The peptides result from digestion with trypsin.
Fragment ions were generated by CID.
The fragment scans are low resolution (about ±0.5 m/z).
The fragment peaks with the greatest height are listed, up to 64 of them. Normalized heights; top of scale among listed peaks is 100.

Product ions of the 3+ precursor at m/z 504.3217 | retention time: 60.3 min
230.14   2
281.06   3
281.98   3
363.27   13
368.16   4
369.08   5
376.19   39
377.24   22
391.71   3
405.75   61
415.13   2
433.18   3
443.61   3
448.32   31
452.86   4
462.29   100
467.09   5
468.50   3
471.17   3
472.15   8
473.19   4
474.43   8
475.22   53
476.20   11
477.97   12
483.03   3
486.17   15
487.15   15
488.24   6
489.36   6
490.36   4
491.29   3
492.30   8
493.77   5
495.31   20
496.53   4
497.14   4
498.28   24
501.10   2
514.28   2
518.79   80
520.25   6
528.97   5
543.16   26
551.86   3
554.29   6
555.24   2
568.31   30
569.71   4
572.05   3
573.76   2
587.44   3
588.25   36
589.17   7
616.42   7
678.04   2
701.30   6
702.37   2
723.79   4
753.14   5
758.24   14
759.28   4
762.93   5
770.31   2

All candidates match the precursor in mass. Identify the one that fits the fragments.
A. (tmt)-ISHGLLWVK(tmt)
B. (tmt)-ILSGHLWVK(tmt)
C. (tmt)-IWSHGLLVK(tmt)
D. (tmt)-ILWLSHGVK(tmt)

Select C ((tmt)-IWSHGLLVK(tmt)).

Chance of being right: 99%
Assignments: {"462.29": "b6 2+", "518.79": "b7 2+", "405.75": "b5 2+", "475.22": "y2", "376.19": "y1", "588.25": "y3", "448.32": "y6 2+", "568.31": "b8 2+", "498.28": "precursor-H2O 3+", "758.24": "y5", "476.20": "y2 iso1", "589.17": "y3 iso1", "701.30": "y4", "759.28": "y5 iso1", "702.37": "y4 iso1"}